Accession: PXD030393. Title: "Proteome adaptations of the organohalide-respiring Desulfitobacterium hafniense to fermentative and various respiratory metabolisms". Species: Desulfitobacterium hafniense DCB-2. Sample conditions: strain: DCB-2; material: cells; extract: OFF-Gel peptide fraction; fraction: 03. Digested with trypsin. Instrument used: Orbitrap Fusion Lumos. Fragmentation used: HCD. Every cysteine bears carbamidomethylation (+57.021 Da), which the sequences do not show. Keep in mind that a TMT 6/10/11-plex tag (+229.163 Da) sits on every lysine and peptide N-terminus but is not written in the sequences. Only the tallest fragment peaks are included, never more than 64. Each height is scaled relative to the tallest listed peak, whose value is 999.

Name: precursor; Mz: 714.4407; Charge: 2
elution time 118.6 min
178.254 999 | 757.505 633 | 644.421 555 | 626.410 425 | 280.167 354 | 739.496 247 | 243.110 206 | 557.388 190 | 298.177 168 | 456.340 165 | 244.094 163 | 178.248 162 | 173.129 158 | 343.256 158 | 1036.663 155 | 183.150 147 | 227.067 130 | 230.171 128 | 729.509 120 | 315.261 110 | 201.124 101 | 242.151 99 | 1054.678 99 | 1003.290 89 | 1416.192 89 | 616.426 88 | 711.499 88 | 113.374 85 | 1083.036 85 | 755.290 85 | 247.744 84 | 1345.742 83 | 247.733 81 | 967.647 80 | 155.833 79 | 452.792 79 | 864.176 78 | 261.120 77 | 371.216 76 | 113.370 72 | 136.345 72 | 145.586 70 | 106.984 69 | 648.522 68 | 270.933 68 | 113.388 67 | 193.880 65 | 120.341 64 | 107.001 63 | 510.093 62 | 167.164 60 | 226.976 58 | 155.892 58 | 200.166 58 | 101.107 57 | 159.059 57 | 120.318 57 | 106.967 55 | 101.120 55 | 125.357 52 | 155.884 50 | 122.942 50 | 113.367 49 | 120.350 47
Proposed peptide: IITSIPLSLQN
Chance of being right: 99%
Not ruled out: n/a
PTMs: only the fixed ones
Elemental formula: C62[13C]4H115N14[15N]O19
Mass error: +4.9 ppm
Intensity explained: 48%
Protein: Xanthine/uracil/vitamin C permease (Dhaf_4073, B8FT66)
Location: 122-132
Species: Desulfitobacterium hafniense
Peptide ends: one end was not made by the enzyme
Ions assigned: 261.120 is y2 +QN, 343.256 is b1 +I, 456.340 is b2 +I, 557.388 is b3 +T, 644.421 is b4 +S, 757.505 is b5 +I, 967.647 is b7 +PL, 1054.678 is b8 +S, 243.110 is y2-H2O, 244.094 is y2-NH3, 626.410 is b4-H2O, 739.496 is b5-H2O, 1036.663 is b8-H2O, 315.261 is a1, 616.426 is a4, 729.509 is a5, 280.167 is SIP-H2O internal, 298.177 is SIP internal, 230.171 is whole tag